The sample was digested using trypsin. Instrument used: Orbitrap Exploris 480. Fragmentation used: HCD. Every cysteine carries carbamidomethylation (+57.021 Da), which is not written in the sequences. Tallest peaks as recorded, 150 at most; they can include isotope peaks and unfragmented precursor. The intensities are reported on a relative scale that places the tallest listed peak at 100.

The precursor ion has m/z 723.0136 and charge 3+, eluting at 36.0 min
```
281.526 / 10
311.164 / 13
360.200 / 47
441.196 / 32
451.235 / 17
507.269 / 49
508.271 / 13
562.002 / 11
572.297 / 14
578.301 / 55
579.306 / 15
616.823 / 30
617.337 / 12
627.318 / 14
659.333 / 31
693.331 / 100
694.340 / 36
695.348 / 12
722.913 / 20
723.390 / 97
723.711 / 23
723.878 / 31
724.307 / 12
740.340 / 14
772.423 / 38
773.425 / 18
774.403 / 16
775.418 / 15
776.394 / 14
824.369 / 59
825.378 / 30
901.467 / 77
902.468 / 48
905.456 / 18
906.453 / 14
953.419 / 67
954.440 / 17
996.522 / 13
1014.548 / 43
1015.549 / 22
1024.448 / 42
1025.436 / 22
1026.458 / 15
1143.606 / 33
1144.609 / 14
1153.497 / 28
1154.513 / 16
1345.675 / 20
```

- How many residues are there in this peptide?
  It contains 19 residues.

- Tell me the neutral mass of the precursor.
  2166.019 Da = 3 × (m/z − 1.00728).

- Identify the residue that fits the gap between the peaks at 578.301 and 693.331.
  gap=115.030; residue=aspartate (D); residue mass=115.027

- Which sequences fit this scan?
  KTNDSILELEAEMDAFANR
Confidence: confident

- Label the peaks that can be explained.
  693.331 y6, 901.467 b8, 953.419 y8, 824.369 y7, 578.301 y5, 507.269 y4, 902.468 b8 isotope, 360.200 y3, 1014.548 b9, 1024.448 y9, 772.423 b7, 694.340 y6 isotope, 1143.606 b10, 659.333 b6, 825.378 y7 isotope, 1153.497 y10, 1015.549 b9 isotope, 773.425 b7 isotope, 451.235 b8++, 579.306 y5 isotope, 572.297 b10++, 1144.609 b10 isotope, 508.271 y4 isotope, 996.522 b9-H2O, 695.348 y6 2nd isotope